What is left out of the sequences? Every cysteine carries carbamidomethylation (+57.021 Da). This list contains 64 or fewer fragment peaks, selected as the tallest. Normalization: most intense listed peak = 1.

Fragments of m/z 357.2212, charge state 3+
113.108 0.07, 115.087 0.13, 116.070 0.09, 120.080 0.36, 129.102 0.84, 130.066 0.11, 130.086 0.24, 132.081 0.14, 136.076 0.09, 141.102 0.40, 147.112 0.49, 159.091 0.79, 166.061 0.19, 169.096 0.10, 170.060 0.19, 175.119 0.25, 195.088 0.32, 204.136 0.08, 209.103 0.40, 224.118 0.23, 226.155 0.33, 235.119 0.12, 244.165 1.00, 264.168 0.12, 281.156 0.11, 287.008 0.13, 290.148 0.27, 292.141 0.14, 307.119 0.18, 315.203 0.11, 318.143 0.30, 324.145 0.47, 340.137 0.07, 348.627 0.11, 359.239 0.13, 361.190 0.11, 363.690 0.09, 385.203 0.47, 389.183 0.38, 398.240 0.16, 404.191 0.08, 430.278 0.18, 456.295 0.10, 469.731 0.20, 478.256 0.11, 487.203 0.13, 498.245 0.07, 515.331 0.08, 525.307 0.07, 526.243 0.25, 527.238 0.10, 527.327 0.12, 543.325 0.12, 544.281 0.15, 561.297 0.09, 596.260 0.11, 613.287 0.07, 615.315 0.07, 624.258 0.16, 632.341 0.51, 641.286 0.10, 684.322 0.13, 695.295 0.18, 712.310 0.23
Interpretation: RIVSSPALAR
Estimated confidence: fairly confident, 90%
Mods: none
Chemical formula: C46H84N16O13
Matched intensity: 8%
Bond coverage: 5 of 9
From protein: Choline dehydrogenase, a flavoprotein (betA2, Q1LHI3)
Protein positions: 432-441
Order not fixed by the main ion series: R1-S4, L8-A9
Identified fragments:
y1 175.119
y4 430.278
y3 359.239
y5 2+ 264.168
b5 543.325
y5 527.327
b4 456.295
a5 515.331

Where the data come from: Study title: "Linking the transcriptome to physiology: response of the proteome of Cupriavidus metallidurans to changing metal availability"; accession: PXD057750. Species sampled: Cupriavidus metallidurans CH34. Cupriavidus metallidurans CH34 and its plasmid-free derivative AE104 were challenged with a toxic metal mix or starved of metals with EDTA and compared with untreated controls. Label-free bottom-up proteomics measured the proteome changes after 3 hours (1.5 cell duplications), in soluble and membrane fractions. Experimental condition: medium: Tris-buffered mineral salt medium with sodium gluconate. Proteolytic enzyme: trypsin. The fragmentation method was HCD, and the measurements were made on Orbitrap Exploris 480.